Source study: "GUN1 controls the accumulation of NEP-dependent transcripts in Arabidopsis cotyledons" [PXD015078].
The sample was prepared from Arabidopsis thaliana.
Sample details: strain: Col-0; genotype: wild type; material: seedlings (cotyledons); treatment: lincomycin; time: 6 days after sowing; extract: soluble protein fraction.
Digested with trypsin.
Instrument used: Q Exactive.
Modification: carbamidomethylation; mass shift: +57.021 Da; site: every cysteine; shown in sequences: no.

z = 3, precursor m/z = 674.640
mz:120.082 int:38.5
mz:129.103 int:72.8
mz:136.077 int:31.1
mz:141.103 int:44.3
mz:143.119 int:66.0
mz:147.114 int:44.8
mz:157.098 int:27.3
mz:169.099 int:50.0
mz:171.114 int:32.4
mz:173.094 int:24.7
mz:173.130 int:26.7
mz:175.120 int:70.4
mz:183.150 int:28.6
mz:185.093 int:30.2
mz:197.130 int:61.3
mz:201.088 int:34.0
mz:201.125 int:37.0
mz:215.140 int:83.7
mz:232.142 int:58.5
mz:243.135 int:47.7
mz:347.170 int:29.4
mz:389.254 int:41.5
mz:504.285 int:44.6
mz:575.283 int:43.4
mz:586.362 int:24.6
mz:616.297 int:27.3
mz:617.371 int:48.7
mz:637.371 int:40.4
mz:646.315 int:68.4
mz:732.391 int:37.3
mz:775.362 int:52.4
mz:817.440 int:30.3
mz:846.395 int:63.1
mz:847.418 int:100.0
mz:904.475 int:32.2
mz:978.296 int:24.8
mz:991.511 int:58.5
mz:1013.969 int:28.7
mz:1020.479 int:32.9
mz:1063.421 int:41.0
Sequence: AVGSHCSLSEM(ox)DDLDLTR
Confidence: strong, 90%
Competing matches: none
Mods: oxidation on M11 | Formula: C80H132N24O33S2 | Calculated monoisotopic mass: 2020.8830 Da | Intensity explained: 25% | Bonds covered: 7 of 17 | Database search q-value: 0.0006 | From protein: Alkaline/neutral invertase CINV1 (CINV1, Q9LQF2) | Location: 8-25 | Species: Arabidopsis thaliana | Neutral mass: 2020.898 Da
Annotated peaks:
175.120	y(1)
389.254	y(3)
504.285	y(4)
617.371	y(5)
732.391	y(6)
847.418	y(7)
171.114	b(2)
143.119	a(2)